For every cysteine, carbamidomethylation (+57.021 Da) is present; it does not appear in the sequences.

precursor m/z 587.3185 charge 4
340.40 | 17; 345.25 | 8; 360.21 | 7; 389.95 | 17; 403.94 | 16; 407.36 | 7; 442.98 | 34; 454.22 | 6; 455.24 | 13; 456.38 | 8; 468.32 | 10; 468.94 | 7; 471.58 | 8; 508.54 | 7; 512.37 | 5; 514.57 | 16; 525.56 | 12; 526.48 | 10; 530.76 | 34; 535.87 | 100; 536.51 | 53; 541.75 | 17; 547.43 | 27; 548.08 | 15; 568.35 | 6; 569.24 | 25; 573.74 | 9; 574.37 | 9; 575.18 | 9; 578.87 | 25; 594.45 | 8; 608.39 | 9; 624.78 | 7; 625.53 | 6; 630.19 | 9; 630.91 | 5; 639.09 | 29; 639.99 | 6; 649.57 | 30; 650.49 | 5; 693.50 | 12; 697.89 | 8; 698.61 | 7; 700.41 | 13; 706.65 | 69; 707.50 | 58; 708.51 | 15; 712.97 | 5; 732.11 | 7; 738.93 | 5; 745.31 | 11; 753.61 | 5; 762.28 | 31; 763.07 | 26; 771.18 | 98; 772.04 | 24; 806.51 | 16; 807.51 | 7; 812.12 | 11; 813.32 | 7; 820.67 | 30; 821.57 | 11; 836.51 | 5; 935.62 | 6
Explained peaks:
m/z 512.37: y4
m/z 700.41: y6 +GM
m/z 442.98: y8++ +AI
m/z 535.87: y9++ +W
m/z 649.57: y11++ +NL
m/z 706.65: y12++ +N
m/z 471.58: y12+++
m/z 771.18: y13++ +E
m/z 514.57: y13+++
m/z 820.67: y14++ +V
m/z 745.31: y19+++
m/z 608.39: b5
m/z 806.51: b7 +VV
m/z 403.94: b7++
m/z 935.62: b8 +E
m/z 468.32: b8++
m/z 525.56: b9++ +N
m/z 639.09: b11++ +NL
m/z 732.11: b12++ +W
m/z 807.51: b7 iso1
Possible sequences: {"LPHIFVVENNLWAIGMSHLR": "99%"}
Modified residues: none | Molecular formula: C109H168N30O26S | Calculated monoisotopic mass: 2345.2467 Da | Precursor error: -0.8 ppm | Explained intensity: 46% | Bond coverage: 10 of 19 | Protein match: Pyruvate dehydrogenase E1 component subunit alpha (CHLRE_02g099850v5, A0A2K3E272) | Position in protein: 278-297 | Observed mass: 2345.245 Da

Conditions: The sample originates from Chlamydomonas reinhardtii. Experimental condition: run type: fraction series; strain: UTEX 2337 (cell wall-less); material: whole cells; extract: nuclear extract (CelLytic PN kit); method: size exclusion fractionation (BioSep-SEC-s4000), Orbitrap Fusion; fraction: 27. The proteins had been digested by trypsin. Expect fragment mass errors of up to 0.5 m/z.